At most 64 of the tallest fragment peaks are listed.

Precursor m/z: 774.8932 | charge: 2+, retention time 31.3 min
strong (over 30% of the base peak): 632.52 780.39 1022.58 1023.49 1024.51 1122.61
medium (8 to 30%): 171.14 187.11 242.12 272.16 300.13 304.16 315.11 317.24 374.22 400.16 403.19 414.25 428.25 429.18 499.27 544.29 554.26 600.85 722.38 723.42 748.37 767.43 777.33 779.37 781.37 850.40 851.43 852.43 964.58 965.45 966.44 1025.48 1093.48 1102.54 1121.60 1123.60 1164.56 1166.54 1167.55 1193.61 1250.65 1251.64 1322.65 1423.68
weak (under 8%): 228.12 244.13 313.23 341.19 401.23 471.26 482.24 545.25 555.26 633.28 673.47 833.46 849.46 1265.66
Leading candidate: GEIGAVGN(deam)AGPAGPAGPR
Probability correct: 90%
Theoretical neutral mass: 1547.7692 Da
Precursor mass error: +1.7 ppm
Bond coverage: 10 of 17
Protein: Collagen alpha-2(I) chain (COL1A2, P08123)
Residues: 265-282
Labelled peaks: b2 (187.11), y2 or a3 (272.16), b3 (300.13), y4 (400.16), b5 (428.25), a6 (499.27), y6 (554.26), y8 (722.38), y9 (779.37), y10-NH3 (833.46), y10 (850.40), y11 (965.45), y12 (1022.58), y13 (1121.60)

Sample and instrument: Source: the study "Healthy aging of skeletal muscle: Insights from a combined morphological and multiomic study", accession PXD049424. The sample is from Homo sapiens. Sample conditions: material: skeletal muscle biopsy; clinical group: healthy (no neuromuscular disorder); extract: whole tissue protein lysate, tryptic digest. Digestion: trypsin. Spectra were recorded on Orbitrap Fusion Lumos using HCD fragmentation. Fragments were measured at unit resolution, so match them within 0.5 m/z.